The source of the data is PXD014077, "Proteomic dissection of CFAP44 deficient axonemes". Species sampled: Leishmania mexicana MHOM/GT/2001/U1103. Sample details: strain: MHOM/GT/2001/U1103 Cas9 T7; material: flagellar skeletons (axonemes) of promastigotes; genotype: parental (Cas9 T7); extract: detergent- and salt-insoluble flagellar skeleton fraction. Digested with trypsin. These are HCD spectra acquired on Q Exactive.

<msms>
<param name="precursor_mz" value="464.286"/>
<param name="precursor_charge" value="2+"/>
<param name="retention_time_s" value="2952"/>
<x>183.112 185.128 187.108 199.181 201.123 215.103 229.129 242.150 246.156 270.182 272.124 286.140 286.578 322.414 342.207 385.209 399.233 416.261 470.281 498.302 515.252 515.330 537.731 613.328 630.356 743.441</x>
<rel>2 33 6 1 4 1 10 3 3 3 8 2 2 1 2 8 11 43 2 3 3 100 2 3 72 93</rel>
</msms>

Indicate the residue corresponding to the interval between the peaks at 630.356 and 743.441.
The residue mass of leucine or isoleucine (L/I) is 113.084, which matches the gap of 113.085.

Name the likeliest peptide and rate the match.
AILDVGLAR
Est. probability: 0.99

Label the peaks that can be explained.
- y5+, 515.330
- y7+, 743.441
- y6+, 630.356
- y4+, 416.261
- b2+, 185.128
- y4-NH3+, 399.233
- y2-NH3+, 229.129
- int DVG, 272.124
- int LDVG, 385.209
- int DV-CO, 187.108
- int VGL, 270.182
- y5-NH3+, 498.302
- y2+, 246.156
- int GLA, 242.150
- y6-NH3+, 613.328
- int DV, 215.103

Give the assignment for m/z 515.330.
You are looking at y5+ at m/z 515.330, which corresponds to the last 5 residues (VGLAR), charge 1+.

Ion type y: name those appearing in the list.
y2, y4, y5, y6 and y7.

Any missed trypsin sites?
There are none.